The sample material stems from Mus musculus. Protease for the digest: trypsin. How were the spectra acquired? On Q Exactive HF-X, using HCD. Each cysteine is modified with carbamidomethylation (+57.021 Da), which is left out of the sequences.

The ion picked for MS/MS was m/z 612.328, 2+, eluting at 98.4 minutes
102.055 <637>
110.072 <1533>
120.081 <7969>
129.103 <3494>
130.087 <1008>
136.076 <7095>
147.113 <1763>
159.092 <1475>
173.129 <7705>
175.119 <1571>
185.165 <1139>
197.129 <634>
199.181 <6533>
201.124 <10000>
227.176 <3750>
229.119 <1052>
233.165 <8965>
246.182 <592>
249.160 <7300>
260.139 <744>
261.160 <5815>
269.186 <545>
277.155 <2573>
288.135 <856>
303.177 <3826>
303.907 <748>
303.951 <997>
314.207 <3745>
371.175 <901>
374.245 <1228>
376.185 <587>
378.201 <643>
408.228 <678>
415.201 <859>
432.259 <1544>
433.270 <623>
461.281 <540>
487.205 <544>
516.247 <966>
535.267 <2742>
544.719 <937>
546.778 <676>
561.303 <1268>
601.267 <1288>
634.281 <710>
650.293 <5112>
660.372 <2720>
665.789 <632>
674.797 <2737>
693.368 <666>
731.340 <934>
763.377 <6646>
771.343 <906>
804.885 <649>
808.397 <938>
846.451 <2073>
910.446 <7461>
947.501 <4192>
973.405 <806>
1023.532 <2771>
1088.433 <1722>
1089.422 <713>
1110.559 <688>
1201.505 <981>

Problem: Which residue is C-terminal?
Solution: That is arginine (R).

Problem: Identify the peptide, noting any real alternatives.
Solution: SLLFLDSCLR (prob. 95%)

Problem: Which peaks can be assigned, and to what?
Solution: 175.119 is y1, 535.267 is y4, 650.293 is y5, 763.377 is y6, 910.446 is y7, 1023.532 is y8, 201.124 is b2, 314.207 is b3, 461.281 is b4, 173.129 is a2, 374.245 is internal LLF, 376.185 is internal FLD, 120.081 is Imm-F
Probably mixed in: LYTWVEWVK, charge 2, m/z 612.33; its peaks: 147.113 is y1, 246.182 is y2, 277.155 is b2, 378.201 is b3, 432.259 is y3, 561.303 is y4, 660.372 is y5, 846.451 is y6, 947.501 is y7, 1110.559 is y8